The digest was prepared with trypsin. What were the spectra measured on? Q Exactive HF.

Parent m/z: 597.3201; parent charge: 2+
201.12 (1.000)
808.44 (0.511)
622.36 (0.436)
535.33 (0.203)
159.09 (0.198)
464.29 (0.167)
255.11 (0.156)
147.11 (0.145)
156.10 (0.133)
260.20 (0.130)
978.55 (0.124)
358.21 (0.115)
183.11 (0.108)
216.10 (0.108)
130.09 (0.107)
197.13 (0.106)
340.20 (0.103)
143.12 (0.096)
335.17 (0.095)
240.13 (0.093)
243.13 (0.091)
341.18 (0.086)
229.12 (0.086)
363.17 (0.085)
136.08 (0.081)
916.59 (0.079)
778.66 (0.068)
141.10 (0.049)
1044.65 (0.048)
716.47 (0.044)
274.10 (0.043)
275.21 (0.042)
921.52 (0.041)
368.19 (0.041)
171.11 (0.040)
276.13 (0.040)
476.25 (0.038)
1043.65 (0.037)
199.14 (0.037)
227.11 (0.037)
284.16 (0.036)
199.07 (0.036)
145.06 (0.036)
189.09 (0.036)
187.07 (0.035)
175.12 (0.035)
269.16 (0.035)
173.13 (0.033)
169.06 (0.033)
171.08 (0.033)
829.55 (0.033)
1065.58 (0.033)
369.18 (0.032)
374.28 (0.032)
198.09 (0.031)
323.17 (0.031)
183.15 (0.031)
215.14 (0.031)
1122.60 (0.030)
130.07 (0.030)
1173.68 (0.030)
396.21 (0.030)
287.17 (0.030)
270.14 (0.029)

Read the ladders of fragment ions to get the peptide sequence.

Charge 2+ and m/z 597.3201 put the neutral mass of the precursor at 1192.626 Da.

Beginning at water plus a proton (19.018), read the y ions from the C-terminus:
y1 147.11: +128.09 = K
y2 260.20: +113.09 = L/I
y4 464.29: +204.09 = tentatively F + G, order unknown
y5 535.33: +71.04 = A
y6 622.36: +87.03 = S
y7 808.44: +186.08 = W
y8 921.52: +113.08 = L/I
y9 978.55: +57.03 = G
y10 1065.58: +87.03 = S
y11 1122.60: +57.02 = G
From the end of the y ladder to the whole peptide (MH+): 71.03 = A

Result: AGSGLWSA<gap 204.09>LK, incomplete where a mass is shown. L stands for leucine or isoleucine, which have the same mass.

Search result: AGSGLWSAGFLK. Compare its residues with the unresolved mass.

GF weighs 204.090, for the gap of 204.09.
The peptide's calculated mass is 1192.624 Da.

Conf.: near certain
Assignments:
808.44: y7
622.36: y6
535.33: y5
159.09: imm. W
464.29: y4
255.11: b4-H2O
147.11: y1
260.20: y2
978.55: y9
216.10: b3
130.09: y1-NH3
143.12: GL-CO internal
363.17: SAGF internal
921.52: y8
368.19: b5-H2O
171.11: GL internal
276.13: AGF internal
145.06: GS internal
1065.58: y10
198.09: b3-H2O
1122.60: y11
396.21: y7-NH3^2